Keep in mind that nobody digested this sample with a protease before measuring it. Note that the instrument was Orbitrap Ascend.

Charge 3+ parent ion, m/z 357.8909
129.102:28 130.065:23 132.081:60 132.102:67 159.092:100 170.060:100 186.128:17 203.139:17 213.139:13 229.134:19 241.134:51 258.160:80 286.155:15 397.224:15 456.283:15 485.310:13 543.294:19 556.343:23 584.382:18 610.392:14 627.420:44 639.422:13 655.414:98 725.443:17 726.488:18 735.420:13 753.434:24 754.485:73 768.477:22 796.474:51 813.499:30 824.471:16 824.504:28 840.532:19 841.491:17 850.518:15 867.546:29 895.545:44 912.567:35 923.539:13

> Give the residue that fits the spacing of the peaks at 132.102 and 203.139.
Observed 71.037, residue mass 71.037, matched to alanine (A).

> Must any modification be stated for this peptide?
No, none to report.

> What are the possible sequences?
WVKEKVVAL - 99%

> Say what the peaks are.
ion	m/z
y1	132.102
imm. W	159.092
y2	203.139
a2	258.160
b2	286.155
b3-NH3	397.224
int. EKVV	456.283
int. VKEK	485.310
b4	543.294
b6-NH3	753.434
b8-NH3	923.539

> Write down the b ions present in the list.
b2 and b4.